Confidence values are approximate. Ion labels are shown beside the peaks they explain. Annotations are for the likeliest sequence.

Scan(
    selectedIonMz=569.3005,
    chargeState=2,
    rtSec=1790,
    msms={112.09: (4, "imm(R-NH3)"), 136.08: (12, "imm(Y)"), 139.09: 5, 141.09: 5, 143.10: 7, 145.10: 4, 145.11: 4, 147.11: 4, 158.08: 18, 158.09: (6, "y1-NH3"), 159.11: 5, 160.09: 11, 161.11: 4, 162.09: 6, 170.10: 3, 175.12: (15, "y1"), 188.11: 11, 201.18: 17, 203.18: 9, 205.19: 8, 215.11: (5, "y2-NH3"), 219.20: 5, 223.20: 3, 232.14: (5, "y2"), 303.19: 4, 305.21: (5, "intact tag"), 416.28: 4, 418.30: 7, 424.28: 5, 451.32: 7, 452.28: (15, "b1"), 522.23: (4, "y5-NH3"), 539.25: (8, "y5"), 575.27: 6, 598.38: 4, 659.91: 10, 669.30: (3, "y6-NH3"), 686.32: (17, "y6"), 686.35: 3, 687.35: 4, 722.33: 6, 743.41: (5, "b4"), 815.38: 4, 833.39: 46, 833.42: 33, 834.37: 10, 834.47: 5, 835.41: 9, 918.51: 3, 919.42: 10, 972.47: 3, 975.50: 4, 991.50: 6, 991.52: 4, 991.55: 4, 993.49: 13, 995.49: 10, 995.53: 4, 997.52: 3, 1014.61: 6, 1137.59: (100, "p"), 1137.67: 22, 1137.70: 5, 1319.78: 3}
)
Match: [+304.2054]-FFSGYGR (0.99)
Chemical formula: C47[13C]7H76N13[15N]O13
Calculated mass: 1136.5921 Da
Mass error: -5.0 ppm
Intensity explained: 34%
Backbone bonds with an ion: 5 of 6
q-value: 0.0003
Taxon: Mus musculus

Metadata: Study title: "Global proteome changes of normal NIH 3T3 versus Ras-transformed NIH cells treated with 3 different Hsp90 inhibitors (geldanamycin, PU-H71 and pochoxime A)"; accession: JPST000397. The sample was obtained from Mus musculus. The sample: material: cultured fibroblast cells; time: 24 h treatment; medium: DMEM with 10% fetal bovine serum; mixed in run: normal NIH-3T3 and Ras-transformed NIH-3T3 cells treated with vehicle (DMSO), geldanamycin, PU-H71 or pochoxime A. Digestion was done with trypsin. MS/MS acquired on TripleTOF 5600.